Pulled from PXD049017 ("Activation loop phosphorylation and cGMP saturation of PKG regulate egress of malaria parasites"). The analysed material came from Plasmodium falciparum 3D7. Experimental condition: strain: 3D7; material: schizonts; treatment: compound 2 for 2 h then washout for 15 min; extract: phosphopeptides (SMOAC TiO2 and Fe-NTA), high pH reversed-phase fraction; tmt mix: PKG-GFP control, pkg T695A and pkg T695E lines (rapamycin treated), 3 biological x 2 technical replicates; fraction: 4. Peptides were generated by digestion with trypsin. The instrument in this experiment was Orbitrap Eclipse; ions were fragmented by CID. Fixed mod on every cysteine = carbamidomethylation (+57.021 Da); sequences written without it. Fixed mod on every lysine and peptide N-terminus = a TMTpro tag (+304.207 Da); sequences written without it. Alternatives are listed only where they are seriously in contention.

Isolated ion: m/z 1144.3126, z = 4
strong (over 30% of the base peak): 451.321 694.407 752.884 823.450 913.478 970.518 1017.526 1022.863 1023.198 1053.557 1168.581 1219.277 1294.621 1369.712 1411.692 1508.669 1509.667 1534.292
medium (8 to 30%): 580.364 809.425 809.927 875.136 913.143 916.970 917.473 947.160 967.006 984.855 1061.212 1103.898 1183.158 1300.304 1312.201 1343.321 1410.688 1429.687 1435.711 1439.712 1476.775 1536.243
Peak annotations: 1023.198: b21^3 iso1 | 752.884: b10^2 | 694.407: y3 | 913.478: b18^3 iso1 | 970.518: y5 | 823.450: y4 | 451.321: y1 | 1053.557: y6-98 | 1022.863: b21^3 | 1168.581: y7-98 | 1509.667: y9 iso1 | 1508.669: y9 | 1411.692: y9-98 iso1 | 1410.688: y9-98 | 917.473: b13^2 iso1 | 809.927: b11^2 iso1 | 913.143: b18^3 | 580.364: y2 | 916.970: b13^2 | 809.425: b11^2
Top hit: VREIEESQNDITNVKEEDTIDNQDT(ph)FENEK
Conf.: high, 90%
PTMs: phosphorylation on T25; Precursor error: +1.0 ppm; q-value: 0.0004; Species: Plasmodium falciparum; Measured neutral mass: 4573.221 Da; Stretches of unproven order: V1-D10, T12-N13, V14-D18, T19-D21, N22-T25